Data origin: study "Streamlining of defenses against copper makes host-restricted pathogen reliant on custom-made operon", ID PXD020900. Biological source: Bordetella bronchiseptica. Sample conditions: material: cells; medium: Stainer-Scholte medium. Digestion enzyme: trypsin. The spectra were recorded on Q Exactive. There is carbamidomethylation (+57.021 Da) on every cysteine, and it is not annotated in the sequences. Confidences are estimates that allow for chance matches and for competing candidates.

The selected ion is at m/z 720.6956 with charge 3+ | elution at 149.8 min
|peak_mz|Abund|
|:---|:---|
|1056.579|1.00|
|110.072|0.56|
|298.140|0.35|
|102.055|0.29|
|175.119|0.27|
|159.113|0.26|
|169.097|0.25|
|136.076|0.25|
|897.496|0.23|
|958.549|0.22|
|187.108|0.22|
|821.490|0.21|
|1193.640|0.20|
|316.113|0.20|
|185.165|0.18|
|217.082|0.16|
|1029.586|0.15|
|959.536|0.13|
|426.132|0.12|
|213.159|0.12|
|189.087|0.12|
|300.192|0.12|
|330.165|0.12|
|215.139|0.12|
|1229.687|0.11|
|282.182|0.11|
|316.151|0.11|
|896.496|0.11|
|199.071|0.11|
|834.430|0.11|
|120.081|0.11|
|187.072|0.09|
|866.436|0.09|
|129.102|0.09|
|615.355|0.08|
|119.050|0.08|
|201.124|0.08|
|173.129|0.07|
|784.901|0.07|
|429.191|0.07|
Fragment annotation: 175.119 y1 +R, 959.536 y9, 1056.579 y10 +P, 1193.640 y11 +H, 784.901 y14++ +DM[Oxidation]I, 866.436 y15++ +Y, 187.108 b2 +VS, 316.151 b3 +E, 834.430 y15-CH4SO++, 169.097 b2-H2O, 298.140 b3-H2O, 159.113 a2, 173.129 internal-TV-CO, 189.087 internal-SE-CO, 199.071 internal-SE-H2O, 201.124 internal-TV, 215.139 internal-TL, 217.082 internal-SE, 330.165 internal-SEL, 426.132 internal-YDM[Oxidation], 102.055 E immonium, 110.072 H immonium, 136.076 Y immonium
Candidate peptides:
  VSELYDM[Oxidation]IHPNANATLTVR, very likely
Mods: oxidation on M7
Calculated mass: 2159.0681 Da
Precursor error: -1.4 ppm
Matched intensity: 69%
Backbone bonds with an ion: 8 of 18
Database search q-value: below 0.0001
Source protein: Redoxin (L490_3308, A0ABR4RAP8)
Protein positions: 105-123
Organism: Bordetella bronchiseptica
Precursor neutral mass: 2159.065 Da
Likely co-fragmented peptide: VLSLAHTAVLVYR, 2+, precursor 721.43. Ions: 213.159 b2, 300.192 b3, 821.490 y7, 958.549 y8, 1029.586 y9